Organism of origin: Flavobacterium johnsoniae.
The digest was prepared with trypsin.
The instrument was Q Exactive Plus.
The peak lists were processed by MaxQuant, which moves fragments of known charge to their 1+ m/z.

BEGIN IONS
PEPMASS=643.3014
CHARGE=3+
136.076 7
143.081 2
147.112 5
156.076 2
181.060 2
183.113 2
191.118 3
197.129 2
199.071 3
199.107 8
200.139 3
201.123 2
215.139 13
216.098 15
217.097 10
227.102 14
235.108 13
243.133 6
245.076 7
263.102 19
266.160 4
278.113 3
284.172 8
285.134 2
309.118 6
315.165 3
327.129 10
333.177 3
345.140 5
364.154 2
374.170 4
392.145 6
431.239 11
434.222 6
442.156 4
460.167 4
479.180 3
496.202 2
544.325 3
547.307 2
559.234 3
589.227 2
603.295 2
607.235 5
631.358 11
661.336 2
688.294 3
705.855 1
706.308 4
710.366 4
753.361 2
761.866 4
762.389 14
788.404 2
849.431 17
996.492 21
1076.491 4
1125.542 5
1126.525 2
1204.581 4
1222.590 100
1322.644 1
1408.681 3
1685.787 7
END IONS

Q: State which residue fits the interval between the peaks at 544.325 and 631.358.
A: The residue matching the gap of 87.033 is serine (S), residue mass 87.032.

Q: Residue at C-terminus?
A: K, that is, lysine.

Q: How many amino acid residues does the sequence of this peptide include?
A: Residues: 16.

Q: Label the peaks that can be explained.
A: 147.112 [y1 +K] | 284.172 [y2 +H] | 431.239 [y3 +F] | 544.325 [y4 +I] | 631.358 [y5 +S] | 762.389 [y6 +M] | 849.431 [y7 +S] | 996.492 [y8 +F] | 1125.542 [y9 +E] | 1222.590 [y10 +P] | 661.336 [y11++ +V] | 263.102 [b2 +FD] | 392.145 [b3 +E] | 479.180 [b4 +S] | 607.235 [b5 +Q] | 706.308 [b6 +V] | 266.160 [y2-H2O] | 1204.581 [y10-H2O] | 603.295 [y10-NH3++] | 589.227 [b5-H2O] | 688.294 [b6-H2O] | 235.108 [a2] | 364.154 [a3] | 183.113 [internal SI-H2O] | 197.129 [internal VP] | 199.107 [internal PE-CO] | 201.123 [internal SI] | 216.098 [internal SQ] | 227.102 [internal PE] | 245.076 [internal DE] | 285.134 [internal FH] | 315.165 [internal SQV] | 327.129 [internal ESQ-H2O] | 345.140 [internal ESQ] | 374.170 [internal PEF] | 460.167 [internal DESQ]

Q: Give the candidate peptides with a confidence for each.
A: FDESQVPEFSMSIFHK 0.99

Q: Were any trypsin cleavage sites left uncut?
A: Missed sites: 0.

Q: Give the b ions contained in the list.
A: b2, b3, b4, b5 and b6.

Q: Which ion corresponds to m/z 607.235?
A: m/z 607.235 is identified as b5, representing the first 5 residues (FDESQ), charge 1+.

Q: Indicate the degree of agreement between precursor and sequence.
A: Compared with the calculated m/z (643.3013), the error amounts to +0.1 ppm.